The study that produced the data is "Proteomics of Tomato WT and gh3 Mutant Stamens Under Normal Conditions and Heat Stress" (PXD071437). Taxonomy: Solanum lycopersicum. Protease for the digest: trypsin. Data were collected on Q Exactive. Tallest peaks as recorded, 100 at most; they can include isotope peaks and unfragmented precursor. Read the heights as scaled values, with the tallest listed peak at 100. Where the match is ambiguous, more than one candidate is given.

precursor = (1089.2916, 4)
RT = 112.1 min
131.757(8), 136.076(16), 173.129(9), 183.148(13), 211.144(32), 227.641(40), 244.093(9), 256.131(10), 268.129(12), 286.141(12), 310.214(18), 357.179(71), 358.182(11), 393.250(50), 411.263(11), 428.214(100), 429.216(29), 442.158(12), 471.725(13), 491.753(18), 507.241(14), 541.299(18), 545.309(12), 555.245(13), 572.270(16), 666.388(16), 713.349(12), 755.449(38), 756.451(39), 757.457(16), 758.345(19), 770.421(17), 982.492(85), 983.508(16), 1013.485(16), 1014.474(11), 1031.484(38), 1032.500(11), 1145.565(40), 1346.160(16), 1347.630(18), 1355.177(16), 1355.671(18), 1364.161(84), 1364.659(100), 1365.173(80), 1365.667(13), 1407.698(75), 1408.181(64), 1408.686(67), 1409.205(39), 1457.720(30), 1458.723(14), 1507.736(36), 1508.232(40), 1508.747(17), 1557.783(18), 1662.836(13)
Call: QDTNLWTTAPLVTVSPAAESLFHVTIDVSDYPDLANSHTK
Probability correct: 0.90
Chemical formula: C194H297N49O65
Calculated monoisotopic mass: 4353.1441 Da
Precursor error: -1.6 ppm
Share of listed intensity explained: 52%
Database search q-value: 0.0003
Protein: FAD-binding FR-type domain-containing protein (LOC101262213, A0A3Q7GAU9)
Organism: Solanum lycopersicum
Order taken from the database: Q1-D2, T3-L5, T7-A9, P10-V12, T13-V14, P16-V28, S29-D30, P32-D33, L34-K40
Assignments: imm. Y at 136.076, int(PL-CO) at 183.148, int(PL) at 211.144, b2 at 244.093, int(SPA) at 256.131, int(PLV) at 310.214, int(PLVT) at 411.263, b4-NH3 at 442.158, y9 2+ at 491.753, b5-NH3 at 555.245, b5 at 572.270, b6 at 758.345, y7 at 770.421, y9 at 982.492, b9-H2O at 1013.485, b9-NH3 at 1014.474, b9 at 1031.484, y10 at 1145.565, y12 at 1347.630, y25-H2O 2+ at 1355.177, y25-H2O 2+ 13C at 1355.671, y25 2+ at 1364.161, y25 2+ 13C at 1364.659, y25 2+ 13C2 at 1365.173, y25 2+ 13C3 at 1365.667, y26 2+ at 1407.698, y28 2+ at 1507.736, y28 2+ 13C at 1508.232